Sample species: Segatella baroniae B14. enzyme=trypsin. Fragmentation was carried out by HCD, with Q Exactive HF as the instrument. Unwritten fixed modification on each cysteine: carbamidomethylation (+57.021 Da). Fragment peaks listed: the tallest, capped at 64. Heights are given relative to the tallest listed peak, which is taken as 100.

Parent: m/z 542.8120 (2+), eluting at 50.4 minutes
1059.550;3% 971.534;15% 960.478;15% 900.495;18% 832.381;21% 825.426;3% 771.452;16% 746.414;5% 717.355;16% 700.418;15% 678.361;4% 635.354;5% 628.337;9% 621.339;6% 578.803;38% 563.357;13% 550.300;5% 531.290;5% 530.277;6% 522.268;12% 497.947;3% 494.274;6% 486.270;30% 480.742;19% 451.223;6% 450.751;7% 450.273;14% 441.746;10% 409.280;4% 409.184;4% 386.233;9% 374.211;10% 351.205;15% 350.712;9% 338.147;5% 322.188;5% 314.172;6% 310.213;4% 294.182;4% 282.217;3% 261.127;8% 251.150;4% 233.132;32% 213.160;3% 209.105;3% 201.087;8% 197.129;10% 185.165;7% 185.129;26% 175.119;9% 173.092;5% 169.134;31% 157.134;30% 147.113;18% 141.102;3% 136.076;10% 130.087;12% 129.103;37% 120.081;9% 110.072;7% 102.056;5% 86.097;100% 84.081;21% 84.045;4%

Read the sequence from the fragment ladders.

The 2+ precursor at m/z 542.8120 corresponds to a neutral mass of 1083.609 Da.

y series, read from the C-terminus, beginning at water plus a proton (19.018):
y1 147.113: +128.095 = K
y2 294.182: +147.069 = F
y3 351.205: +57.023 = G
y4 450.273: +99.068 = V
y5 563.357: +113.084 = L/I
y6 700.418: +137.061 = H
y7 771.452: +71.034 = A
y8 900.495: +129.043 = E
y9 971.534: +71.039 = A
What remains between the final y ion and the whole peptide (MH+)? 113.08 = L/I

From a start of one proton (1.007), the b ions read from the N-terminal end:
b2 185.129: +184.122 = a gap, perhaps A + L/I
b3 314.172: +129.043 = E
b5 522.268: +208.096 = a gap, perhaps A + H
b6 635.354: +113.086 = L/I

The peptide in the match is IAEAHLVGFK, at 1083.608 Da by calculation. Telling L from I takes more than these masses.

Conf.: 99%
Peak identities: imm(E-18) (84.05), imm(K-17) (84.08), imm(L/I) (86.10), imm(E) (102.06), imm(H) (110.07), imm(F) (120.08), y1-18 (129.10), y1-17 (130.09), y1 (147.11), a2 (157.13), int. AE-28 (173.09), b2 (185.13), int. LV-28 (185.17), int. AE (201.09), int. AH (209.11), int. LV (213.16), int. HL (251.15), y2 (294.18), b3 (314.17), int. AHL (322.19), int. EAH (338.15), y6^2 (350.71), y3 (351.21), y7^2 (386.23), int. AEAH (409.18), y8-18^2 (441.75), y4 (450.27), y8^2 (450.75), y9^2 (486.27), a5 (494.27), b5 (522.27), y5 (563.36), b6 (635.35), y6 (700.42), y7 (771.45), y8 (900.50), y9 (971.53)
Probable co-eluting peptide: M[+15.9949]IIVPVKDGENIER [z=3] - y1 (175.12), b2 (261.13), b3 (374.21), y4 (531.29), y6 (717.36), y7 (832.38), y8 (960.48), y9 (1059.55)